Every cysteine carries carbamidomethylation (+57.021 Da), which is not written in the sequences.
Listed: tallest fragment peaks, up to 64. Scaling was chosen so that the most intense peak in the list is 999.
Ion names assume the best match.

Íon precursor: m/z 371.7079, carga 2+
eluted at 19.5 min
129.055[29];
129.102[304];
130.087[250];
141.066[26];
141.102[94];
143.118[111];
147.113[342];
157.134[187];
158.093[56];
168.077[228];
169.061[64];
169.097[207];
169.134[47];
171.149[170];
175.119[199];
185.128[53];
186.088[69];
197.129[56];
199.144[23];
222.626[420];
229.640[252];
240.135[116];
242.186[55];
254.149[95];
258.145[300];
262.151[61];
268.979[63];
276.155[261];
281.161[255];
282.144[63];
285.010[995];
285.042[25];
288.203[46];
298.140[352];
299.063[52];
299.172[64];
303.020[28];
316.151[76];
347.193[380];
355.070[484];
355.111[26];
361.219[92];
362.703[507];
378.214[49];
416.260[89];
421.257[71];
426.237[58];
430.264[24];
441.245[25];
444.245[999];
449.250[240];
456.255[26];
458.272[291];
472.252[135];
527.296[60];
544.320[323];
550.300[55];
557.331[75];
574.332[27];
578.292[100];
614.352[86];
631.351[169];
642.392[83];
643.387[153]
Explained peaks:
147.113  y(1)
276.155  y(2)
347.193  y(3)
444.245  y(4)
222.626  y(4)^2
557.331  y(5)
614.352  y(6)
186.088  b(2)
299.172  b(3)
129.102  y(1)-H2O
130.087  y(1)-NH3
258.145  y(2)-H2O
426.237  y(4)-H2O
168.077  b(2)-H2O
169.061  b(2)-NH3
281.161  b(3)-H2O
282.144  b(3)-NH3
378.214  b(4)-H2O
449.250  b(5)-H2O
578.292  b(6)-H2O
158.093  a(2)
362.703  precursor-H2O^2
141.102  internal-PA-CO
169.097  internal-PA
298.140  internal-PAE
Best hit: QGLPAEK
Posterior probability: 0.99
Competing matches: none found
Modifications: none | Formula: C32H55N9O11 | Monoisotopic mass: 741.4021 Da | Matched intensity: 54% | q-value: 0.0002 | Protein match: Gap junction alpha-8 protein (GJA8, P48165) | Position in protein: 394-400 | Order not shown by the fragments: none

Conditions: Species: Homo sapiens. Sample conditions: material: lens fiber cells; extract: urea-insoluble fraction. Digestion enzyme: trypsin. How were the spectra acquired? On Q Exactive, using HCD.